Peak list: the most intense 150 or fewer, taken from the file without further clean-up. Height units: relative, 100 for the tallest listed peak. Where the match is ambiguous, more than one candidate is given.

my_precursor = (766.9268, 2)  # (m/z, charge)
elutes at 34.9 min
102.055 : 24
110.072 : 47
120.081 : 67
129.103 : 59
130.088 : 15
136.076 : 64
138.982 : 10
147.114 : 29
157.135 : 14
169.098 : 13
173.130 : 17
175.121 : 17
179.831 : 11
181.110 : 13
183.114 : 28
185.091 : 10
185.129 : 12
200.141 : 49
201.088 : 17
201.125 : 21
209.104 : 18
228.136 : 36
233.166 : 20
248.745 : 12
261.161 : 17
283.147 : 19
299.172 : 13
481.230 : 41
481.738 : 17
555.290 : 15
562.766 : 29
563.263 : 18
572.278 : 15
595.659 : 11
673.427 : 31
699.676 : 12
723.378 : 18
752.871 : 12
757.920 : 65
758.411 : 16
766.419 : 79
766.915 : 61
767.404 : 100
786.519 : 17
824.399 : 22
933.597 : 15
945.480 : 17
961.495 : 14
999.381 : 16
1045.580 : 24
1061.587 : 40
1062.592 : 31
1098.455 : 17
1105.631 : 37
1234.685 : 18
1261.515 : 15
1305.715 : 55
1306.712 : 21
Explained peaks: 102.055 immonium E | 120.081 immonium F | 129.103 y1-H2O | 130.088 y1-NH3 | 147.114 y1 | 200.141 a2 | 228.136 b2 | 299.172 b3 | 673.427 y7 | 757.920 parent-H2O²⁺ | 758.411 parent-NH3²⁺ | 786.519 y8 | 933.597 y9 | 1105.631 y11 | 1234.685 y12 | 1305.715 y13 | 1306.712 y13+i
Potential peptides:
#1 QVAEGDFLAAAVTLK | good, 90%
PTMs: none
Calculated monoisotopic mass: 1531.8246 Da
Mass error: +9.4 ppm
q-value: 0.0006
From protein: Ferredoxin-NADP+ reductase (DEACI_2509, A0A8S0VXP4)

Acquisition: The sample under study is from Acididesulfobacillus acetoxydans. Sample details: strain: DSM 29876; material: cells; medium: anoxic basal medium with glycerol and yeast extract; time: mid-exponential phase; treatment: nitrate as electron acceptor (20 mM nitrate). Cleaved with trypsin. The instrument was Orbitrap Exploris 480, and the fragmentation method was HCD.